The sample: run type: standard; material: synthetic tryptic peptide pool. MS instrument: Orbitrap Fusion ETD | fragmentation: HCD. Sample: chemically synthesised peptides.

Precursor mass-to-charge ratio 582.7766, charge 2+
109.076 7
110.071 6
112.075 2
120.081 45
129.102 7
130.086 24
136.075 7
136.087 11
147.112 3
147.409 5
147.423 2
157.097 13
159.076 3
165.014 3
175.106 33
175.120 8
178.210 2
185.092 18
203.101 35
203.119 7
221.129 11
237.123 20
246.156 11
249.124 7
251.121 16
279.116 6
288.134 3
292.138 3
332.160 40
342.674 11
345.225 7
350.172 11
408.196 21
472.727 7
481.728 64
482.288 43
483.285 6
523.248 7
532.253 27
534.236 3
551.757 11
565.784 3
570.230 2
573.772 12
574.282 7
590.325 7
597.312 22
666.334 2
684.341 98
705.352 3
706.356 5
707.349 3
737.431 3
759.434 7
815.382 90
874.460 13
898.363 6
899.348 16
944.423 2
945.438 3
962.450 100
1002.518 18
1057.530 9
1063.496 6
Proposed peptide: TTFMSDHVAR
Probability: 99%
Modifications: none
Elemental formula: C49H77N15O16S
Matched intensity: 77%
Measured neutral mass: 1163.539 Da
Order not shown by the fragments: none
Peaks accounted for: 110.071 immonium H, 120.081 immonium F, 175.106 a(2), 175.120 y(1), 185.092 b(2)-H2O, 203.101 b(2), 221.129 int(TF-CO), 246.156 y(2), 249.124 int(TF), 251.121 int(FM-CO), 279.116 int(FM), 332.160 b(3)-H2O, 342.674 y(6)^2, 345.225 y(3), 350.172 b(3), 408.196 y(7)^2, 472.727 y(8)-H2O^2, 481.728 y(8)^2, 482.288 y(4), 483.285 y(4) iso1, 523.248 y(9)-H2O^2, 532.253 y(9)^2, 573.772 prec-H2O^2, 574.282 prec-H2O^2 iso1, 597.312 y(5), 666.334 y(6)-H2O, 684.341 y(6), 815.382 y(7), 962.450 y(8), 1063.496 y(9)